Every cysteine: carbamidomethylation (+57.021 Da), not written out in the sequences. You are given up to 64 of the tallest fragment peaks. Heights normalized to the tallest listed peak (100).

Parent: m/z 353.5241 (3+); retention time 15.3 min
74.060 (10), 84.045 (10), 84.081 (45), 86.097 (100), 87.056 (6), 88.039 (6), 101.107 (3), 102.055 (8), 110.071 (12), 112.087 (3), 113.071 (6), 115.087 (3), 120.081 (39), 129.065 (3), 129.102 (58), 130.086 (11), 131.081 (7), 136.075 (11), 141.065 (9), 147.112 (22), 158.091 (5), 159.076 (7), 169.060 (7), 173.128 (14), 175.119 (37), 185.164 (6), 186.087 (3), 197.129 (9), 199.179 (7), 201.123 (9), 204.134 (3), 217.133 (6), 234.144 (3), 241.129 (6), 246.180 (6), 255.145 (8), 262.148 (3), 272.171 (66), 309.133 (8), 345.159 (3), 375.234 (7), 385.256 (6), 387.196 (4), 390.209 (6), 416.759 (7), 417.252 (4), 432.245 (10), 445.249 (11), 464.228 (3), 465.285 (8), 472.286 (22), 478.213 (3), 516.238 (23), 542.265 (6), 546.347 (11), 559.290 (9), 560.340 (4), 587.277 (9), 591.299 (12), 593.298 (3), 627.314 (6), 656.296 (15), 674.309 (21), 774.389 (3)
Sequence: TREEASIPR
P(correct): 0.99
PTMs: none | Error: -1.1 ppm | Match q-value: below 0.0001 | Source protein: histidine--tRNA ligase (100121501, A0A7M7Q843) | Measured neutral mass: 1057.550 Da | Order taken from the database: T1-E3
Identified fragments: 86.097 L/I immonium, 272.171 y2, 175.119 y1, 516.238 b4, 472.286 y4, 674.309 b6, 656.296 b6-H2O, 173.128 SI-CO internal, 84.045 E-H2O immonium, 74.060 a1, 587.277 b5, 201.123 SI internal, 141.065 AS-H2O internal, 102.055 E immonium, 255.145 y2-NH3, 131.081 AS-CO internal, 159.076 AS internal, 241.129 b2-NH3, 385.256 y3, 158.091 y1-NH3, 387.196 b3, 112.087 R-NH3 immonium

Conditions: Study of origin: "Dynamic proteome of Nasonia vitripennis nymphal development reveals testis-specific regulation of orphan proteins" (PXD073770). The material is from Nasonia vitripennis. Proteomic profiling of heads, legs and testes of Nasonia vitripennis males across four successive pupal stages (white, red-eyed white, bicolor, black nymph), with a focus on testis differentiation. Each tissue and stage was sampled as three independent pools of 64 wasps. The digest was prepared with trypsin. Tandem mass spectra were obtained on Q Exactive HF.